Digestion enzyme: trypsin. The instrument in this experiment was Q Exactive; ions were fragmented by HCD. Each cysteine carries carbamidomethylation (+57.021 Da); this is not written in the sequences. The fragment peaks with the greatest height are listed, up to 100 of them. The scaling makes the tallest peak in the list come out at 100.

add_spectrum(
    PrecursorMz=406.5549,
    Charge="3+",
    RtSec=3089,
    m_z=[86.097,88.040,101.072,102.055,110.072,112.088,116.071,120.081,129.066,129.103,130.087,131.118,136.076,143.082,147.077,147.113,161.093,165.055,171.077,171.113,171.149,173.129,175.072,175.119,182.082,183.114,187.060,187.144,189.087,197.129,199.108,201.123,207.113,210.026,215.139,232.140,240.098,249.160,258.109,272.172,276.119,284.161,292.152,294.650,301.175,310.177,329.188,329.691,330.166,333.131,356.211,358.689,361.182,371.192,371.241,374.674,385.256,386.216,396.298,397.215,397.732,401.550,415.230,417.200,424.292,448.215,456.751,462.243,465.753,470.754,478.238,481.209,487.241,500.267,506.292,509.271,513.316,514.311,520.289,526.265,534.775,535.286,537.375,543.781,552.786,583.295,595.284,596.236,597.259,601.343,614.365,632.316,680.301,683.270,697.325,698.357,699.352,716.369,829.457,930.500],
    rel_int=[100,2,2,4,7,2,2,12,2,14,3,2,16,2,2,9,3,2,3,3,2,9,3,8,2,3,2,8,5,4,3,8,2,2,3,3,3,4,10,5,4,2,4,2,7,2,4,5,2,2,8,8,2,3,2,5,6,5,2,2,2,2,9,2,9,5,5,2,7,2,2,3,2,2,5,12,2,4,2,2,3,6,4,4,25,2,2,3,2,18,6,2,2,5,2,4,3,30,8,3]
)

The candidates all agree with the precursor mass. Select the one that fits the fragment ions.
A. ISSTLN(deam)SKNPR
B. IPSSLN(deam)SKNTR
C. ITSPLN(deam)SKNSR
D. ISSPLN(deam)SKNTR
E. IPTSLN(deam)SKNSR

Option A, ISSTLN(deam)SKNPR. Count the b and y ions that match: 15 for A, 2 for B, 3 for C, 6 for D and 2 for E.

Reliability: 99%
Explained peaks: {"86.097": "imm L/I", "112.088": "imm R-17", "147.077": "internal SS-28", "161.093": "internal ST-28", "171.077": "internal ST-18", "173.129": "a2", "175.072": "internal SS", "175.119": "y1", "183.114": "b2-18", "187.144": "internal TL-28", "189.087": "internal ST", "197.129": "internal TL-18", "201.123": "b2", "215.139": "internal TL", "258.109": "internal SST-18", "272.172": "y2", "276.119": "internal SST", "301.175": "y5^2+", "330.166": "internal TLN(deam)", "358.689": "y6^2+", "371.192": "b4-18", "386.216": "y3", "415.230": "y7^2+", "417.200": "internal STLN(deam)", "456.751": "y8-18^2+", "465.753": "y8^2+", "500.267": "y9-18^2+", "509.271": "y9^2+", "514.311": "y4", "543.781": "y10-18^2+", "552.786": "y10^2+", "601.343": "y5", "698.357": "y6-18", "716.369": "y6", "829.457": "y7", "930.500": "y8"}